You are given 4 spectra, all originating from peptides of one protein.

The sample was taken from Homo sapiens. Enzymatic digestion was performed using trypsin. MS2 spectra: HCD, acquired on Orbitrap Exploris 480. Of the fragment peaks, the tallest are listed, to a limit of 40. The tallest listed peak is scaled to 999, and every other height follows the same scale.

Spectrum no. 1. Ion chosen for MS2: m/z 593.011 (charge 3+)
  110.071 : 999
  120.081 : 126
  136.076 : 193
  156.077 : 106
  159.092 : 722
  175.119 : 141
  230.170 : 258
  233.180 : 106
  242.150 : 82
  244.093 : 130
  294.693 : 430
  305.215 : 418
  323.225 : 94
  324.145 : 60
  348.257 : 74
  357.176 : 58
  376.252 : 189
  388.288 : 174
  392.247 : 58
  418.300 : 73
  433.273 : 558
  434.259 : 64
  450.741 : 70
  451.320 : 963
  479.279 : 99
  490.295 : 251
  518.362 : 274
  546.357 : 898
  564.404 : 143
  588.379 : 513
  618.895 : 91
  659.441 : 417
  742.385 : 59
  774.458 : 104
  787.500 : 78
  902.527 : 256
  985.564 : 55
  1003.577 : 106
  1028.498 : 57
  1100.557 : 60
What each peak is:
Imm-H	110.071
y1	451.320
b3	546.357
Imm-W	159.092
b2	433.273
y2	588.379
y2(2+)	294.693
tag ion	305.215
b4	659.441
a3	518.362
b6	902.527
b1	376.252
internal-QD	244.093
b7	1003.577
y3	774.458
internal-IQ	242.150
b5	787.500
a1	348.257
internal-WH	324.145
internal-IQD	357.176
b7-H2O	985.564
Call: [+304.2071]-AGIIQDTWHK[+304.2071]
Confidence: 99%

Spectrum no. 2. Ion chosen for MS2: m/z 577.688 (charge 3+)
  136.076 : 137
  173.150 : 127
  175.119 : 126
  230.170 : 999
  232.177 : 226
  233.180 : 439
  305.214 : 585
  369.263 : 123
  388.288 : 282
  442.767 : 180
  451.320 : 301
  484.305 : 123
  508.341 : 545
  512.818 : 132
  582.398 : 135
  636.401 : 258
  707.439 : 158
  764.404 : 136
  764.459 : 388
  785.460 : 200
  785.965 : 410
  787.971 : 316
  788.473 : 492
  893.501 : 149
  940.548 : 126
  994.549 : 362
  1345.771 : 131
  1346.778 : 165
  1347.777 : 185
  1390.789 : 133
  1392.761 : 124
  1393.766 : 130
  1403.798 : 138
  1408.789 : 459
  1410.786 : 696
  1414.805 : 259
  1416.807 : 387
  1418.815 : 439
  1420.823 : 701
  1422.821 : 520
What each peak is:
tag ion	305.214
y2	508.341
y5	764.459
y7	994.549
y1	451.320
y3	636.401
y4	707.439
y6	893.501
b4(2+)	512.818
b1(2+)	369.263
b3(2+)	484.305
Call: [+304.2071]-K[+304.2071]TEGAQGK[+304.2071]
Confidence: 99%

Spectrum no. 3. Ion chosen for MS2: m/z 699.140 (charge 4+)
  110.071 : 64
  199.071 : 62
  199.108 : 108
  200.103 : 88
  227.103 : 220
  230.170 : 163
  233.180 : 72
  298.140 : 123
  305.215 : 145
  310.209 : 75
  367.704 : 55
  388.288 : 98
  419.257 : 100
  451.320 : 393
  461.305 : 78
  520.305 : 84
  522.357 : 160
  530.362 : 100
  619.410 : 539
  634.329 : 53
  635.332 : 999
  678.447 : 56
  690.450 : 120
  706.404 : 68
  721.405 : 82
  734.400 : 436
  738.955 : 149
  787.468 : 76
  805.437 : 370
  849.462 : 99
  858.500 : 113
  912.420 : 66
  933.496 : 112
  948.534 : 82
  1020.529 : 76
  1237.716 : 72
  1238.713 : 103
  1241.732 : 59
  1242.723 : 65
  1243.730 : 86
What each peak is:
b3	635.332
y3	619.410
b4	734.400
y1	451.320
b5	805.437
internal-PE	227.103
y2	522.357
y8(2+)	738.955
tag ion	305.215
internal-PEA	298.140
y4	690.450
internal-PK[+304.2071]QEA	858.500
b6	933.496
internal-PE-CO	199.108
b1	419.257
internal-PK[+304.2071]	530.362
internal-AQ	200.103
b2	520.305
internal-PK[+304.2071]QE	787.468
b7	1020.529
y3(2+)	310.209
a4	706.404
Call: [+304.2071]-NTDVAQSPEAPK[+304.2071]QEAPAK[+304.2071]
Confidence: 99%

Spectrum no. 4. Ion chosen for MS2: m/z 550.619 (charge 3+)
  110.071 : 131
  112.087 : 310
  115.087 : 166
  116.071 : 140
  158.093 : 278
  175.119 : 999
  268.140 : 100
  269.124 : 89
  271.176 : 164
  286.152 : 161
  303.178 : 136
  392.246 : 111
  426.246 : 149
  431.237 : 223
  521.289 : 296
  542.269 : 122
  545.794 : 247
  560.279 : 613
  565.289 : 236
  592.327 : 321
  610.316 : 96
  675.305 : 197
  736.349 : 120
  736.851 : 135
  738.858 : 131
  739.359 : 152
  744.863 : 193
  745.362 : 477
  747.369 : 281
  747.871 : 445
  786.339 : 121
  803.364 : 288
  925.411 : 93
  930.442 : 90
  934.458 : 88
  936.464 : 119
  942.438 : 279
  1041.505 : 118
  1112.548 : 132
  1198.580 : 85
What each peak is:
y1	175.119
y4	560.279
b3	592.327
Imm-R-NH3	112.087
b2	521.289
y6	803.364
y7-NH3	942.438
y1-NH3	158.093
b7(2+)	545.794
y9(2+)	565.289
y3	431.237
y5	675.305
y2-NH3	286.152
y2	303.178
y9-NH3	1112.548
y4-H2O	542.269
y6-NH3	786.339
y8-NH3	1041.505
b1	392.246
b8(2+)	610.316
Call: [+304.2071]-SEAVRQDEQQR
Confidence: 99%

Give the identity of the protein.
Ribosome-binding protein 1 (RRBP1, Q9P2E9).

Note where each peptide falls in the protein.
KTEGAQGK (521-528), NTDVAQSPEAPKQEAPAK (609-626), AGIIQDTWHK (678-687), SEAVRQDEQQR (842-852).

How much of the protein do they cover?
Together they cover 47 out of 1410 residues (3%).